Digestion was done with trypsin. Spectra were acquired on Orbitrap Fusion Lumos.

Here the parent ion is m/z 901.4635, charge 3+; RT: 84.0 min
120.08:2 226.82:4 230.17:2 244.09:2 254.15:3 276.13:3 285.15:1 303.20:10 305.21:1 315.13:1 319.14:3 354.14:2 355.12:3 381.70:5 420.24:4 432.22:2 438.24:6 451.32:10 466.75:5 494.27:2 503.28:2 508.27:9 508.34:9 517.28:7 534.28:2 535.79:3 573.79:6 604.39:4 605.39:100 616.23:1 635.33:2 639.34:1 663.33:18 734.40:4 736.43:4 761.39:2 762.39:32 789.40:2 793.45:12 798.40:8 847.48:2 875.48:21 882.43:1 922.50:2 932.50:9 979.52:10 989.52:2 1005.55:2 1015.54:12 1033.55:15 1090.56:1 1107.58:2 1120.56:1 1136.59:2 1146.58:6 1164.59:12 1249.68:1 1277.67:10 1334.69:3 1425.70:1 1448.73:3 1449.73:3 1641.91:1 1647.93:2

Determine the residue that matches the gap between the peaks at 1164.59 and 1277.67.
The observed gap, 113.08, agrees with the residue mass of leucine or isoleucine (L/I), 113.08.

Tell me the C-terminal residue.
Lysine, symbol K.

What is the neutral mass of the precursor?
2701.369 Da, found by subtracting 1.00728 from the m/z and multiplying the difference by 3.

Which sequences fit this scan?
[+304.2071]-DNEVLGTMIGNFQGEGMPGK[+304.2071]
Confidence: 0.99
Other possibilities: nothing close

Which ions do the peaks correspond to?
451.32 y1 +K[+304.2071] | 508.34 y2 +G | 605.39 y3 +P | 303.20 y3++ | 736.43 y4 +M | 793.45 y5 +G | 922.50 y6 +E | 979.52 y7 +G | 1107.58 y8 +Q | 1425.70 y11 +GNF | 420.24 b1 +[+304.2071]-D | 534.28 b2 +N | 663.33 b3 +E | 762.39 b4 +V | 875.48 b5 +L | 932.50 b6 +G | 1033.55 b7 +T | 1164.59 b8 +M | 1277.67 b9 +I | 1334.69 b10 +G | 1448.73 b11 +N | 1090.56 y8-NH3 | 1015.54 b7-H2O | 1146.58 b8-H2O | 635.33 a3 | 734.40 a4 | 847.48 a5 | 1005.55 a7 | 1136.59 a8 | 1249.68 a9 | 244.09 int(NE) | 276.13 int(FQ) | 285.15 int(IGN) | 315.13 int(QGE) | 319.14 int(GNF) | 432.22 int(IGNF) | 120.08 Imm-F | 305.21 whole tag | 1449.73 b11 iso1

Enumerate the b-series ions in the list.
b1, b2, b3, b4, b5, b6, b7, b8, b9, b10 and b11.

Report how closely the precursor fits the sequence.
The m/z should be 901.4640 in theory, so the error is -0.5 ppm.